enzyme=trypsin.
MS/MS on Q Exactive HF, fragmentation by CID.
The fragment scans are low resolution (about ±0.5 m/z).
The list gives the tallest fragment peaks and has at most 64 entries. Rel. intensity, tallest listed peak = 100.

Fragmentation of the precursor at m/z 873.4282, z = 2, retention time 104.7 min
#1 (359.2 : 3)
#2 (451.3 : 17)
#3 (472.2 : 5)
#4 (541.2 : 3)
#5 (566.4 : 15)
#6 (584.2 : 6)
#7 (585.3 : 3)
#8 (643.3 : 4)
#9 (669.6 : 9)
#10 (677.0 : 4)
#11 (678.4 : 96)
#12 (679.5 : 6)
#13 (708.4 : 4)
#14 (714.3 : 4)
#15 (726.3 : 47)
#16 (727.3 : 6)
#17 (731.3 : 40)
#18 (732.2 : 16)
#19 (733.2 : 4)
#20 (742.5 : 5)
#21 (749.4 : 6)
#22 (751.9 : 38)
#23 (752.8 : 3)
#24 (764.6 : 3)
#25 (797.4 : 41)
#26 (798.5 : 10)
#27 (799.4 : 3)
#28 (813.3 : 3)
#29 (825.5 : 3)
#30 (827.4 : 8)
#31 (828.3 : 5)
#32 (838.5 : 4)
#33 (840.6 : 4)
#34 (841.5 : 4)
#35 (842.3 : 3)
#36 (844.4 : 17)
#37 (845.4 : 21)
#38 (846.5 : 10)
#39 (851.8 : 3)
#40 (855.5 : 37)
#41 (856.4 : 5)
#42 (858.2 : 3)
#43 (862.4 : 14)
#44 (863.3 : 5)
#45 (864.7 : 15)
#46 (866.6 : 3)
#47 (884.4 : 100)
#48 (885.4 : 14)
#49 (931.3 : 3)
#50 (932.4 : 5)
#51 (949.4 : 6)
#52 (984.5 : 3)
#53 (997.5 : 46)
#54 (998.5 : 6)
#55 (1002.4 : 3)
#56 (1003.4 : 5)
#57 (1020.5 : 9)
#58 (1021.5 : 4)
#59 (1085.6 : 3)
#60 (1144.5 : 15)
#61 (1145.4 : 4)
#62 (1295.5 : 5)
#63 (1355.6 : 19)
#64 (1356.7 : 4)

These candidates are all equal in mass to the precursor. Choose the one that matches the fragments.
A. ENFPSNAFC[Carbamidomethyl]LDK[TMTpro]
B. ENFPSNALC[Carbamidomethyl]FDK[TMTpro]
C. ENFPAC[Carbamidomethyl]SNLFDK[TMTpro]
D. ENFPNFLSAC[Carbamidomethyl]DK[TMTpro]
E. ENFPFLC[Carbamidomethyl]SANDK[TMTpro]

Candidate D, ENFPNFLSAC[Carbamidomethyl]DK[TMTpro].

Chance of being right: 99%
Peak annotations: 451.3 is y1+ | 566.4 is y2+ | 726.3 is y3+ | 797.4 is y4+ | 884.4 is y5+ | 997.5 is y6+ | 1144.5 is y7+ | 1355.6 is y9+ | 678.4 is y9++ | 751.9 is y10++ | 749.4 is b6+ | 862.4 is b7+ | 949.4 is b8+ | 1020.5 is b9+ | 1295.5 is b11+ | 708.4 is y3-H2O+ | 669.6 is y9-H2O++ | 584.2 is b5-H2O+ | 731.3 is b6-H2O+ | 844.4 is b7-H2O+ | 845.4 is b7-NH3+ | 931.3 is b8-H2O+ | 932.4 is b8-NH3+ | 1002.4 is b9-H2O+ | 1003.4 is b9-NH3+ | 864.7 is p-H2O++ | 727.3 is y3+ isotope | 798.5 is y4+ isotope | 846.5 is b7-NH3+ isotope | 863.3 is b7+ isotope | 885.4 is y5+ isotope | 998.5 is y6+ isotope | 1021.5 is b9+ isotope | 1145.4 is y7+ isotope | 1356.7 is y9+ isotope